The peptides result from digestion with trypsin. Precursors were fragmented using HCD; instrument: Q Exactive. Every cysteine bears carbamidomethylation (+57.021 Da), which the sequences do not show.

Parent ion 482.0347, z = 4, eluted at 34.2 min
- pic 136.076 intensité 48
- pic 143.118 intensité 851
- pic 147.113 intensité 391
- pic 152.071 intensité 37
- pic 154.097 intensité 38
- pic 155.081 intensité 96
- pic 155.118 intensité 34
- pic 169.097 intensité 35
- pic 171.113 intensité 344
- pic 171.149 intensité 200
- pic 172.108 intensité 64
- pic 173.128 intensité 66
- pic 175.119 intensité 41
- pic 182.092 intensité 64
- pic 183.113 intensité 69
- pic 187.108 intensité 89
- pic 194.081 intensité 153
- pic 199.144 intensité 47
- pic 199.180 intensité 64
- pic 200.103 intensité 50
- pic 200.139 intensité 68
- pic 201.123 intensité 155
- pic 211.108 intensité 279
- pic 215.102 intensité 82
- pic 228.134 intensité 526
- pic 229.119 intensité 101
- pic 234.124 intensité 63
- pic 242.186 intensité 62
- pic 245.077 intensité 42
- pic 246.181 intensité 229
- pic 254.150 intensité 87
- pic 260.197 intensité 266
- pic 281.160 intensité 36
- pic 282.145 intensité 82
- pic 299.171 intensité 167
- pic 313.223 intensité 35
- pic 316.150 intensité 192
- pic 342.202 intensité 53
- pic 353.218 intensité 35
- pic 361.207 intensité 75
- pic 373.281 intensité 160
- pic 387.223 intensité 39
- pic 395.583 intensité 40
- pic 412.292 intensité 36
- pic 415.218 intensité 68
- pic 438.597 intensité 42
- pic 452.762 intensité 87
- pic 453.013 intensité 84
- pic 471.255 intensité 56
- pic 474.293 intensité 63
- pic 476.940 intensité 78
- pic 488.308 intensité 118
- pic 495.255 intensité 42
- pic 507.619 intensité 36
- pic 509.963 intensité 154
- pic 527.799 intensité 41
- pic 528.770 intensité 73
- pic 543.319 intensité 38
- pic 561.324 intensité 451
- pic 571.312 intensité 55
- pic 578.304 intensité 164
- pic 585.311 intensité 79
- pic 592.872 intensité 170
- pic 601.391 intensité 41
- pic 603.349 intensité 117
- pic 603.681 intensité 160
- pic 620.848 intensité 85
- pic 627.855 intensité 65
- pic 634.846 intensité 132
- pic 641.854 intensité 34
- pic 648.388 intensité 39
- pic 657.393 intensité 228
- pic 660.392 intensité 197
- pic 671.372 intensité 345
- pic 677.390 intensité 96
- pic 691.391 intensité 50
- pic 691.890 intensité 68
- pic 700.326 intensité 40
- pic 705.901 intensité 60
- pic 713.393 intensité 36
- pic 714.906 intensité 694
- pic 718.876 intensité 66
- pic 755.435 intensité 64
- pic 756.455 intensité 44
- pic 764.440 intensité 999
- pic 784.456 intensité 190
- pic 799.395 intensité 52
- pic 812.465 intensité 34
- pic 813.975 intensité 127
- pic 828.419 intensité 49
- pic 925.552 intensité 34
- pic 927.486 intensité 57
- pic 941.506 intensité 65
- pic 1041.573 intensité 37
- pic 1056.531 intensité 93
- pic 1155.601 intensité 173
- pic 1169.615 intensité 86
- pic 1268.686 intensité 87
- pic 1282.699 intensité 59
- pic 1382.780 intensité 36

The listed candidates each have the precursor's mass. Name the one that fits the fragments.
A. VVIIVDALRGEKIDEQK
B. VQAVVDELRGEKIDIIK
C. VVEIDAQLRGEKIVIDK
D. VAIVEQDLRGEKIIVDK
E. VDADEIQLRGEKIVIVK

Answer: B

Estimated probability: 0.99
Fragment annotation: {"y1": 147.113, "a2": 200.139, "b2-NH3": 211.108, "b2": 228.134, "y2": 260.197, "b3-H2O": 281.160, "b3-NH3": 282.145, "b3": 299.171, "int IDI": 342.202, "y3": 373.281, "y10^3+": 395.583, "y11^3+": 438.597, "y12^3+": 476.940, "y4": 488.308, "y13^3+": 509.963, "y10^2+": 592.872, "y5": 601.391, "y11-H2O^2+": 648.388, "y11^2+": 657.393, "y12-H2O^2+": 705.901, "y12^2+": 714.906, "y13-H2O^2+": 755.435, "y13^2+": 764.440, "y14^2+": 813.975}
Likely co-fragmented peptide: KIAVGSDLVSLDVK [z=3] - b2 242.186, y2 246.181, b3 313.223, y3 361.207, b4 412.292, y4 474.293, y5 561.324, y6 660.392, b7 671.372, b8 784.456